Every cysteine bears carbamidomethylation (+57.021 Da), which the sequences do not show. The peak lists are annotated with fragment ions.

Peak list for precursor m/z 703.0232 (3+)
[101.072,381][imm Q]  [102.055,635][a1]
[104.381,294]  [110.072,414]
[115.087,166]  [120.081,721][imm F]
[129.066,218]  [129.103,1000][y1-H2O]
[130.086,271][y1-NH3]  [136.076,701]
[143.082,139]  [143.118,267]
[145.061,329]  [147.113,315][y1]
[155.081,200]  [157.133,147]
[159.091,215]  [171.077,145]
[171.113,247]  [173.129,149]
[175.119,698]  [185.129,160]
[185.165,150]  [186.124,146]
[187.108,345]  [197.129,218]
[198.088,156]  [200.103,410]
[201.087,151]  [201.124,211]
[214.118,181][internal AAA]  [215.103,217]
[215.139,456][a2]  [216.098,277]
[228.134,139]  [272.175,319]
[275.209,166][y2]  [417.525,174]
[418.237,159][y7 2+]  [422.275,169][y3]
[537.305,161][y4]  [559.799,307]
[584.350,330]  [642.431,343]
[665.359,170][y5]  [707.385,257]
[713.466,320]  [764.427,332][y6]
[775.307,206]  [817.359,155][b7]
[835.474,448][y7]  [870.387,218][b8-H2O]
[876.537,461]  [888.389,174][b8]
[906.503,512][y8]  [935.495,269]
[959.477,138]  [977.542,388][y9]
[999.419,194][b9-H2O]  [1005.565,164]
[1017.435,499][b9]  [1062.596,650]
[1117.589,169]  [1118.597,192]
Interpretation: ELSKDDEAELAAAVQDFKK
Estimated confidence: 99%
Close rivals: none
Modified residues: none
Precursor error: -0.1 ppm
Share of listed intensity explained: 41%
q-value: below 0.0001
Observed mass: 2106.048 Da
Order taken from the database: E1-E7

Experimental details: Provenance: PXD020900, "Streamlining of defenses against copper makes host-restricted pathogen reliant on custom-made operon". The sample derives from Bordetella bronchiseptica. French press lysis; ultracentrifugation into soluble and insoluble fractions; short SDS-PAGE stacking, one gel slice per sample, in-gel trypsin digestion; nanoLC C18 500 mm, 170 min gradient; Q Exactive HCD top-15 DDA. Recorded for this sample: material: cells; medium: Stainer-Scholte medium. The digest was prepared with trypsin. The mass spectrometer used for acquisition was Q Exactive.